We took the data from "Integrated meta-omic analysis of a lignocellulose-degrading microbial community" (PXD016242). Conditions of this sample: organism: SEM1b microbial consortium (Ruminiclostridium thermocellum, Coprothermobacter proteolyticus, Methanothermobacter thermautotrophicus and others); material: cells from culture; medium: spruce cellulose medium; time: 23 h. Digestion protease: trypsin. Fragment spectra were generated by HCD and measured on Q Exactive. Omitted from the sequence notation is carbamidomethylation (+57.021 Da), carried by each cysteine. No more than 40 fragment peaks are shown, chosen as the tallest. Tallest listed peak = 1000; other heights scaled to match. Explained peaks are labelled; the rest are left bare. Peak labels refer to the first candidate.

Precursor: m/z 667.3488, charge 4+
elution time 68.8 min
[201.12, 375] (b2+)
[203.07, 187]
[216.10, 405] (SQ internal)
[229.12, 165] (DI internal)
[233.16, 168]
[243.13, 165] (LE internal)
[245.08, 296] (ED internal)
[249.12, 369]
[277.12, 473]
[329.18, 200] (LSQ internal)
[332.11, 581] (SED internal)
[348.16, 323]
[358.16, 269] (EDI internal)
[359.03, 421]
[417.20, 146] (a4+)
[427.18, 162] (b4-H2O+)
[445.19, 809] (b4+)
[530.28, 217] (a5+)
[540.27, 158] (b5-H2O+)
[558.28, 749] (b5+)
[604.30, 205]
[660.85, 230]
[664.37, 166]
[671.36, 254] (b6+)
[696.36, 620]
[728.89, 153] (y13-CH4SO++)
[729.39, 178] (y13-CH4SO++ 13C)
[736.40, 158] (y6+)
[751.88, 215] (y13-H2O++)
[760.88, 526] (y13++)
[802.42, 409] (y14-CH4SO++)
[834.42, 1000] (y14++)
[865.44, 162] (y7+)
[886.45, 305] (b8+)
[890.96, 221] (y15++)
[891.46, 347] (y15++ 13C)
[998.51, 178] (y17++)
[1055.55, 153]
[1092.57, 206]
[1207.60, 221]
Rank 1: ISEDILSQIFQALDDLEKEM[Oxidation]GKK
How sure: strong, 90%
Modifications: oxidation on M20 | Formula: C116H192N28O41S | Precursor error: +5.3 ppm | Intensity explained: 70% | Backbone bonds with an ion: 9 of 22 | From protein: Pyruvate, phosphate dikinase (ppdK, F4LSZ5) | Protein positions: 58-80 | Measured neutral mass: 2665.366 Da